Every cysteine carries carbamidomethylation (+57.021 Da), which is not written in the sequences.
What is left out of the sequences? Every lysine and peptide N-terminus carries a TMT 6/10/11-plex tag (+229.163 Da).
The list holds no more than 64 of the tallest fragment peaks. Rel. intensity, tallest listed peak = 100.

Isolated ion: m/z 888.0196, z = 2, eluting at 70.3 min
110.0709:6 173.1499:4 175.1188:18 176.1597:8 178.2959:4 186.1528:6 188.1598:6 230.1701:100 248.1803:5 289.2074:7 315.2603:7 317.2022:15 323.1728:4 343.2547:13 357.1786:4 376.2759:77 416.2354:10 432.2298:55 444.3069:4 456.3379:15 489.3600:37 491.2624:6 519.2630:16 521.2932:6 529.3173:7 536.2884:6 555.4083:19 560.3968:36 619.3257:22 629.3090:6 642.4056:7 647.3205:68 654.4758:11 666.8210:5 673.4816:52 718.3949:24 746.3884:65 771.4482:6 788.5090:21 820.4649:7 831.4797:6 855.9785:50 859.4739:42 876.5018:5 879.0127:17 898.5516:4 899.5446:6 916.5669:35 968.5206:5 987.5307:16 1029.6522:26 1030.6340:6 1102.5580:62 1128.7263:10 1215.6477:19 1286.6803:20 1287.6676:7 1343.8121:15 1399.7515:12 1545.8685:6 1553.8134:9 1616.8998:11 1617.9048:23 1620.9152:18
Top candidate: SDSQVIQDIALK (99%)
Modifications: only the fixed ones; Chemical formula: C72[13C]8H137N17[15N]2O25; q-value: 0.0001; Protein match: DENN domain-containing protein 10 (Dennd10, Q9D8N2); Location: 293-304; Protein's organism: Mus musculus; Observed mass: 1774.025 Da
Matched peaks: 230.1701 (intact tag); 289.2074 (a1+); 317.2022 (b1+); 357.1786 (internal-IQD); 376.2759 (y1+); 432.2298 (b2+); 489.3600 (y2+); 491.2624 (a3+); 519.2630 (b3+); 560.3968 (y3+); 619.3257 (a4+); 629.3090 (b4-H2O+); 647.3205 (b4+); 673.4816 (y4+); 718.3949 (a5+); 746.3884 (b5+); 788.5090 (y5+); 831.4797 (a6+); 859.4739 (b6+); 879.0127 (prec-H2O++); 898.5516 (y6-H2O+); 899.5446 (y6-NH3+); 916.5669 (y6+); 987.5307 (b7+); 1029.6522 (y7+); 1102.5580 (b8+); 1128.7263 (y8+); 1215.6477 (b9+); 1286.6803 (b10+); 1343.8121 (y10+)

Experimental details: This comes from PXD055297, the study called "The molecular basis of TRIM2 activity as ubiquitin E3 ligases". The study covers Homo sapiens and Mus musculus. Sample details: method: TMT isobaric labelling, high pH reversed-phase fractionation, nanoLC-MS/MS DDA; fraction: fraction 11. Digestion enzyme: trypsin. Fragmentation was carried out by HCD.